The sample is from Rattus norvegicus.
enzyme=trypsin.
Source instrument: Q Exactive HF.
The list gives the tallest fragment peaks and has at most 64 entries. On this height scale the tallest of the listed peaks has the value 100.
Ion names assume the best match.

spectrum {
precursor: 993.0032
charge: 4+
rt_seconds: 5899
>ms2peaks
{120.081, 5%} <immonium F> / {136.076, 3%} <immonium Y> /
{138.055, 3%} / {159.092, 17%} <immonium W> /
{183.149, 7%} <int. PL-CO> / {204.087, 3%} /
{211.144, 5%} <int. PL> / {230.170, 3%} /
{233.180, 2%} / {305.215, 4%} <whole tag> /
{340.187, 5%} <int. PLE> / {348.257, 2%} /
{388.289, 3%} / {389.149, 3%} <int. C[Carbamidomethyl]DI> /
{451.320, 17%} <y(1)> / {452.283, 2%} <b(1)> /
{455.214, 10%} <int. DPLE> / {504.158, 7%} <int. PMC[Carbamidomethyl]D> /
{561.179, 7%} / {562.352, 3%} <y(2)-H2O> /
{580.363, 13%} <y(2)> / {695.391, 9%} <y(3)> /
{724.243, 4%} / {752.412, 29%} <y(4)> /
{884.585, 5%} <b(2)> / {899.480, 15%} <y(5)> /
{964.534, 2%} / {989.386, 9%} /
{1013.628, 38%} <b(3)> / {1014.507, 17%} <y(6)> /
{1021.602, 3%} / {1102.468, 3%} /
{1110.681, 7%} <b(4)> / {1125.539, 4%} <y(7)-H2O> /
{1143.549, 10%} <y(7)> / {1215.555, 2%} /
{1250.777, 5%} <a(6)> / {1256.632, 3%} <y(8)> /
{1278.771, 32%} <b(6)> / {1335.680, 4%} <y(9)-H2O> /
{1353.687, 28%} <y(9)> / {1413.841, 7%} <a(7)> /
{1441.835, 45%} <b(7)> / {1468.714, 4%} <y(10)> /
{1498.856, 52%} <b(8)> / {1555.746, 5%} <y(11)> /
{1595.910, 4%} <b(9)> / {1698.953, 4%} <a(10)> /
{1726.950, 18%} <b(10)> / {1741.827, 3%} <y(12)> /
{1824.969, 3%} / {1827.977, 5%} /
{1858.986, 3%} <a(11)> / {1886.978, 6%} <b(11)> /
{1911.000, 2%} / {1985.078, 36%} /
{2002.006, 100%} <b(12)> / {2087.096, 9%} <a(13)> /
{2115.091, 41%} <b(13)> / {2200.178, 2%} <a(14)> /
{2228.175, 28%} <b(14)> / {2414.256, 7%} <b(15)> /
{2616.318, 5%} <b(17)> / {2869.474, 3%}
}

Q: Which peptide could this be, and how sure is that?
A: [TMTpro]-FK[TMTpro]EPPAYGPMC[Carbamidomethyl]DILWSDPLEDFGN[Deamidated]EK[TMTpro]
Estimated confidence: high, 99%

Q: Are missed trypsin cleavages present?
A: The sequence shows 1: after K2.

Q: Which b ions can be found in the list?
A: b1, b2, b3, b4, b6, b7, b8, b9, b10, b11, b12, b13, b14, b15 and b17.

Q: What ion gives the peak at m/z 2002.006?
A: m/z 2002.006, ion b(12), the first 12 residues (FKEPPAYGPMCD), charge 1+.

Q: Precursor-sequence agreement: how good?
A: The calculated m/z comes out at 993.0031, for an error of +0.1 ppm.